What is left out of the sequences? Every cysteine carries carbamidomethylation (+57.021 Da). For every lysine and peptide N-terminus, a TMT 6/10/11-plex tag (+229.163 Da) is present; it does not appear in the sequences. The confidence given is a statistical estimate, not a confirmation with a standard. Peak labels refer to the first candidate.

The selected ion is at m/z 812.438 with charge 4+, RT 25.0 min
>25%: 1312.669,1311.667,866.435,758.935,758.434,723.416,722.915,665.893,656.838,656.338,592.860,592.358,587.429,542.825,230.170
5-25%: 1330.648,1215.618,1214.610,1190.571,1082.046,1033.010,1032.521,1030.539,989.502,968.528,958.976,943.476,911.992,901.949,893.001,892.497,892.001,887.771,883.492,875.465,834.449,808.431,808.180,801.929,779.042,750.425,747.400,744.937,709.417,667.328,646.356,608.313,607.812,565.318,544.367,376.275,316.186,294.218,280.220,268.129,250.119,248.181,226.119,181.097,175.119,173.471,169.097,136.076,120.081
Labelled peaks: no assignments
Peptide candidates: no reliable match
Measured neutral mass: 3245.723 Da

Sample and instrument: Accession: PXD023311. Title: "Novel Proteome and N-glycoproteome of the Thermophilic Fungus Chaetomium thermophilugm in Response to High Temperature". Derived from Thermochaetoides thermophila. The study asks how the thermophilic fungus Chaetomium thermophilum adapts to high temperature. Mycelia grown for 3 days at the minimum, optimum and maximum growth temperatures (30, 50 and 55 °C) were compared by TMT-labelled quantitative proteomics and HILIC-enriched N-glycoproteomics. Sample conditions: strain: CGMCC 3.17990; material: mycelium; medium: CCM medium; time: 3 days growth; temperature: 30, 50 and 55 °C mixed in one TMT set; fraction: 1. For digestion, trypsin was used. Fragmentation: HCD; instrument: Q Exactive Plus.